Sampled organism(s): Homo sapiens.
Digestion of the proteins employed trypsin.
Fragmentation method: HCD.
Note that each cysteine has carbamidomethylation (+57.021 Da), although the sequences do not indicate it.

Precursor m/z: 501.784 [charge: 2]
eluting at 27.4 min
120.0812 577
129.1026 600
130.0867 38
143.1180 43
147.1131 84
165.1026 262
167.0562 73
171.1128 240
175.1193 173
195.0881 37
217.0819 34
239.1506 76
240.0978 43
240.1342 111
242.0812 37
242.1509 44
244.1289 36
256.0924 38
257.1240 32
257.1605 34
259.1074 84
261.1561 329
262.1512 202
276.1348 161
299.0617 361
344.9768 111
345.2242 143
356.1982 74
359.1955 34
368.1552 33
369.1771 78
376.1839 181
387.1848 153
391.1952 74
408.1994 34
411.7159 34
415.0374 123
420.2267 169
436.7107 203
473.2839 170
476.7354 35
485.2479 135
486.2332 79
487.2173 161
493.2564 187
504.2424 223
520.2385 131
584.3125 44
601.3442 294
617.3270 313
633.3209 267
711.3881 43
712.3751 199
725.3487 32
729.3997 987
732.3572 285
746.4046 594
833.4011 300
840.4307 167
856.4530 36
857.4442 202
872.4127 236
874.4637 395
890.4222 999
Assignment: KQLLEESR [99%]
Formula: C42H75N13O15
Theoretical neutral mass: 1001.5506 Da
Bonds covered: 7 of 7
Source protein: Coiled-coil domain-containing protein 121 (CCDC121, Q6ZUS5)
Taxon: Homo sapiens
Measured neutral mass: 1001.553 Da
Residues whose order the peaks leave open: none
Annotation: y6 746.4046, y7 874.4637, y5 633.3209, y7-NH3 857.4442, y2 262.1512, y1 175.1193, y4 520.2385, b2-NH3 240.1342, b2-H2O 239.1506, y3 391.1952, y7-H2O 856.4530, b2 257.1605
Likely also present: IGTDIQDNK [z=2] - y1 147.1131, b2 171.1128, y2 261.1561, y3 376.1839, b4 387.1848, y4 504.2424, y5 617.3270, y6 732.3572, y7 833.4011, y8 890.4222